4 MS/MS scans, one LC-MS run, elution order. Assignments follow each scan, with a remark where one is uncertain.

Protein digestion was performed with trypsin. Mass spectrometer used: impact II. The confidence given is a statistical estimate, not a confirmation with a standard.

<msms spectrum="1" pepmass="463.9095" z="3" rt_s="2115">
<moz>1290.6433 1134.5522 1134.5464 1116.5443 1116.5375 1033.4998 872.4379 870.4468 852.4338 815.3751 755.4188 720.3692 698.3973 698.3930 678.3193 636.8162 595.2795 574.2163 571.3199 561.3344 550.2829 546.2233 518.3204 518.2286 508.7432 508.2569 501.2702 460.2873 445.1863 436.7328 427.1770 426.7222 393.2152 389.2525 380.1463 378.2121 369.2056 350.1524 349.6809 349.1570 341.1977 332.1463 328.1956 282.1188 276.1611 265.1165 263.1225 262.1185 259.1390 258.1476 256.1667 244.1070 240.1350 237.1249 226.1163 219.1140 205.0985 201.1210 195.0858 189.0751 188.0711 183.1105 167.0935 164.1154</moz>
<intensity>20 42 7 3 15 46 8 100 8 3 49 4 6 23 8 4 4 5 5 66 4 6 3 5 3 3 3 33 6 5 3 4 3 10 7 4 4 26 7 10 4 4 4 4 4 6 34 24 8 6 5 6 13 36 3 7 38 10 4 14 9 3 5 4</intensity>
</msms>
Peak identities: y8 at 870.4468, y5 at 561.3344, y7 at 755.4188, y9 at 1033.4998, y10 at 1134.5522, internal TY-CO at 237.1249, y4 at 460.2873, y6 at 698.3930, y12 at 1290.6433, y3 at 389.2525, y8-H2O at 852.4338, y2-NH3 at 259.1390, internal TYD at 380.1463, internal TY at 265.1165, internal GH-CO at 167.0935, b3 at 256.1667, y7^2 at 378.2121, y7-H2O^2 at 369.2056, y8-H2O^2 at 426.7222, y2 at 276.1611, y12-H2O^2 at 636.8162, internal GH at 195.0858, y9-H2O^2 at 508.2569, y9-NH3^2 at 508.7432, y10-H2O at 1116.5443
ID: VGVTYDGHTALTR - 99%
Calculated monoisotopic mass: 1388.7048 Da | Bond coverage: 10 of 12 | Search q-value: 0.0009 | Neutral mass: 1388.707 Da

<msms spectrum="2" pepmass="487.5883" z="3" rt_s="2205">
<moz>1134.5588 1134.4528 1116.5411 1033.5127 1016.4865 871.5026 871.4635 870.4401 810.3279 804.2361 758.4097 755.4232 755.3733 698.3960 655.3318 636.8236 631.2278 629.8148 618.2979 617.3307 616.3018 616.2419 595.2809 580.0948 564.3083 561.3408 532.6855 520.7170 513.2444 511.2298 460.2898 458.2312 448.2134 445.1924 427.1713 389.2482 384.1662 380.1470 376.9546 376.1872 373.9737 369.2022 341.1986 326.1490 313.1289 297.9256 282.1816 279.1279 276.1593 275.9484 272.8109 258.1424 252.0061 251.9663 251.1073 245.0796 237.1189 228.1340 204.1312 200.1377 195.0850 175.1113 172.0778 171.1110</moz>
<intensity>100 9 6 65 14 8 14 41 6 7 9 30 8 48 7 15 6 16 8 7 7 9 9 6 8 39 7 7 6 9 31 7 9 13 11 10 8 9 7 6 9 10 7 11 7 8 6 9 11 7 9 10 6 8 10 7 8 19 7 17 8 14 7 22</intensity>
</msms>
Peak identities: y10 at 1134.5588, y9 at 1033.5127, y6 at 698.3960, y8 at 870.4401, y5 at 561.3408, y4 at 460.2898, y7 at 755.4232, b2 at 171.1110, b3 at 228.1340, a3 at 200.1377, y12-H2O^2 at 636.8236, y9-NH3 at 1016.4865, y3 at 389.2482, y7-H2O^2 at 369.2022, internal TYD at 380.1470, y10-H2O at 1116.5411
ID: AVGVTYDGHTALTR - 99%
Calculated monoisotopic mass: 1459.7419 Da | Bond coverage: 10 of 13 | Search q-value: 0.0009 | Neutral mass: 1459.743 Da

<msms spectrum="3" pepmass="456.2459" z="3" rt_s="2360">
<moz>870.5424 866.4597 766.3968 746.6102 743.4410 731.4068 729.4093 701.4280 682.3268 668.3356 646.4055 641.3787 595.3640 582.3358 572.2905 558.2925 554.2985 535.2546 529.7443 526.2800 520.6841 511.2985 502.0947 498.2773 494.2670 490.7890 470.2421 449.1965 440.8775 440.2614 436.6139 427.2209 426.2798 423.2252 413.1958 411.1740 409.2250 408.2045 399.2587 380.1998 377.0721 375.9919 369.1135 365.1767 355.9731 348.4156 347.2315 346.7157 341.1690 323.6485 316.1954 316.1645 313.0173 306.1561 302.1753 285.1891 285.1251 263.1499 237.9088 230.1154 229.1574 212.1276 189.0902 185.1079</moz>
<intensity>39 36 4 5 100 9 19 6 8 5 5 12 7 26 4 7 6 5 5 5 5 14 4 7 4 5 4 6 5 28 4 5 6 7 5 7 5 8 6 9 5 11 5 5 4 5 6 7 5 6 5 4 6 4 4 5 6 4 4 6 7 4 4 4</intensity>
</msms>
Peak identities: y8 at 866.4597, y4 at 440.2614, y6 at 582.3358, y7 at 729.4093, y5 at 511.2985, internal SAA at 230.1154, y11^2 at 554.2985, y5-NH3 at 494.2670, b2 at 189.0902
ID: TSAAGIHFAAPPAR - 99%
Calculated monoisotopic mass: 1365.7153 Da | Bond coverage: 7 of 13 | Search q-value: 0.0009 | Neutral mass: 1365.716 Da

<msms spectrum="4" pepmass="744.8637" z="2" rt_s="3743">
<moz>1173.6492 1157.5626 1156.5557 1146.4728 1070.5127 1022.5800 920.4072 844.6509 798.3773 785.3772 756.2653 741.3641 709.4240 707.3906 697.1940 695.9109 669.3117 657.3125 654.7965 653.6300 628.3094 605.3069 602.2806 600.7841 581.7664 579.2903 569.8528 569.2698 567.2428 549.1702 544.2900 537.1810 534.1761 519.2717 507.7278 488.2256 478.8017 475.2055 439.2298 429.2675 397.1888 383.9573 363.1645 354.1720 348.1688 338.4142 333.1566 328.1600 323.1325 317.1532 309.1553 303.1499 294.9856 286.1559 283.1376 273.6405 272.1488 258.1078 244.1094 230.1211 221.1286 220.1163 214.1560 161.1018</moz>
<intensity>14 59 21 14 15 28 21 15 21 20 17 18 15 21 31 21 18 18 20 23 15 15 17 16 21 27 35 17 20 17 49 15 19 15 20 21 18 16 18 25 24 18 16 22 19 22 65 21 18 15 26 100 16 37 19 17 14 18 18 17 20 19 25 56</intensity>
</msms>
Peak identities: none made
ID: no confident match
Neutral mass: 1487.713 Da